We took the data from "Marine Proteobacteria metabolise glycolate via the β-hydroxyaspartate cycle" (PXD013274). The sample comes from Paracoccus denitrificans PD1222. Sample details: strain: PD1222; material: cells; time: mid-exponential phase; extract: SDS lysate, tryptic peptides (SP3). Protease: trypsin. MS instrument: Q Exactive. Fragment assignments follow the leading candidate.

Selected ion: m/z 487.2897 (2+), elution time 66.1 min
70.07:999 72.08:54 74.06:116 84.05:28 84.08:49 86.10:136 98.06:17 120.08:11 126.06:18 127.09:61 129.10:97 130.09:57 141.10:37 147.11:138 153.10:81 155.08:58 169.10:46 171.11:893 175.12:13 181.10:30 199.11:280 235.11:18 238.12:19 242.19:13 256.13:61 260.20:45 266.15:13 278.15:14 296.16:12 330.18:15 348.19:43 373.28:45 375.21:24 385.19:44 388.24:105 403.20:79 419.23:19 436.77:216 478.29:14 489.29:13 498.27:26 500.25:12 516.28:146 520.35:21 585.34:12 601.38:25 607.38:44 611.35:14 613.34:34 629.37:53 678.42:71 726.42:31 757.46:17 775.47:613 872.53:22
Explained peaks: 147.11 = y1, 260.20 = y2, 373.28 = y3, 520.35 = y4, 607.38 = y5, 678.42 = y6, 775.47 = y7, 388.24 = y7^2, 872.53 = y8, 436.77 = y8^2, 199.11 = b2, 296.16 = b3, 129.10 = y1-H2O, 130.09 = y1-NH3, 242.19 = y2-H2O, 757.46 = y7-H2O, 181.10 = b2-H2O, 278.15 = b3-H2O, 74.06 = a1, 171.11 = a2, 478.29 = prec-H2O^2, 141.10 = PA-CO internal, 169.10 = PA internal, 235.11 = SF internal, 238.12 = PAS-H2O internal, 256.13 = PAS internal, 266.15 = PPA internal, 330.18 = SFL-H2O internal, 348.19 = SFL internal, 403.20 = PASF internal, 419.23 = ASFL internal, 500.25 = PPASF internal, 516.28 = PASFL internal, 613.34 = PPASFL internal, 629.37 = PASFLL internal, 70.07 = imm. P, 84.08 = imm. K-NH3, 86.10 = imm. L/I, 120.08 = imm. F
Top hit: TPPASFLLK, probability 99%
Chemical formula: C47H76N10O12; Bond coverage: 8 of 8; Protein: Large ribosomal subunit protein uL11 (rplK, A1B011); Protein positions: 73-81; Residues the ladder does not order: none